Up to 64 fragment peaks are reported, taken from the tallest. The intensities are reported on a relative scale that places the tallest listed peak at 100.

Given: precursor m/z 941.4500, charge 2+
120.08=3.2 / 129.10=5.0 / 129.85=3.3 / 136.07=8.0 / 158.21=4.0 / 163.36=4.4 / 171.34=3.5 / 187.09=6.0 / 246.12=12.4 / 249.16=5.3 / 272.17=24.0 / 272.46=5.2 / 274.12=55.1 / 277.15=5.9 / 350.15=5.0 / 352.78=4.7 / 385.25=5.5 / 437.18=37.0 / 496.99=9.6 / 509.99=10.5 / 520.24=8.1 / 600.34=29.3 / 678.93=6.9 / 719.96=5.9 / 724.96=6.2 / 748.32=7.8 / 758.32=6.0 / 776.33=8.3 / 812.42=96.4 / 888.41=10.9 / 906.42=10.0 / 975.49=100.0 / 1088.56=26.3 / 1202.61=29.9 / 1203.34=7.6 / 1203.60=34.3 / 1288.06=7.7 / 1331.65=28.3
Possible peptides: {"SWYLENIYPDSQIPR at M+1": "good"}
Elemental formula: C87H125N21O26 | Monoisotopic mass: 1879.9105 Da | Bond coverage: 10 of 14 | Residues the ladder does not order: S1-W2, P9-D10, S11-Q12, P14-R15
Peak assignments: 975.49 is y8 | 812.42 is y7 | 274.12 is b2 | 437.18 is b3 | 1203.60 is y10 M+1 | 1202.61 is y10 | 600.34 is y5 | 1331.65 is y11 | 1088.56 is y9 | 272.17 is y2 | 246.12 is a2 | 906.42 is b7 | 776.33 is b6-NH3 | 520.24 is int YLEN | 136.07 is immonium Y | 277.15 is int YL | 385.25 is y3 | 249.16 is int YL-CO | 350.15 is int WY

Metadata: The sample derives from Homo sapiens. Ions fragmented via HCD.